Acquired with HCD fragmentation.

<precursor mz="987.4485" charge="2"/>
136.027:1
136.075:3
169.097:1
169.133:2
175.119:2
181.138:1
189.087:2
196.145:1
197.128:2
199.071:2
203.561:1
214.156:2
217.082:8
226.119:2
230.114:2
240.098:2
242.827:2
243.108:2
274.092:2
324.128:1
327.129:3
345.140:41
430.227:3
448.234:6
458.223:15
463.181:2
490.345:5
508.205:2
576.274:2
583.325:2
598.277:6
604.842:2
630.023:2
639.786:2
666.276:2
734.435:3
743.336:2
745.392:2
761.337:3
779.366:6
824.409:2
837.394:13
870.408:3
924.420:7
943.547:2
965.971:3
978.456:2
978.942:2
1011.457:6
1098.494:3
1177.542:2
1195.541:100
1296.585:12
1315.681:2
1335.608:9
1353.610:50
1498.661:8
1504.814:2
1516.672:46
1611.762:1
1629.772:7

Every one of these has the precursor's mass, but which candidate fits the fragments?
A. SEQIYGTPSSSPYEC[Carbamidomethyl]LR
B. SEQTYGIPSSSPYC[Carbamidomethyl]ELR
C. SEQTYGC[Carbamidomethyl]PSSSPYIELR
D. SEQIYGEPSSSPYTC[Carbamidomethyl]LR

A. Matched b and y ions stand at 16 for A, 12 for B, 5 for C and 9 for D.

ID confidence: 99%
Labelled peaks: 136.08 is immonium Y; 175.12 is y1; 189.09 is a2; 199.07 is b2-H2O; 217.08 is b2; 327.13 is b3-H2O; 345.14 is b3; 430.23 is a4; 448.23 is y3; 458.22 is b4; 598.28 is y10²⁺; 639.79 is y11-H2O²⁺; 779.37 is b7; 837.39 is y6; 870.41 is y15-H2O²⁺; 924.42 is y7; 978.94 is precursor-NH3²⁺; 1011.46 is y8; 1098.49 is y9; 1177.54 is y10-H2O; 1195.54 is y10; 1296.59 is y11; 1335.61 is y12-H2O; 1353.61 is y12; 1498.66 is y13-H2O; 1516.67 is y13; 1611.76 is y14-H2O; 1629.77 is y14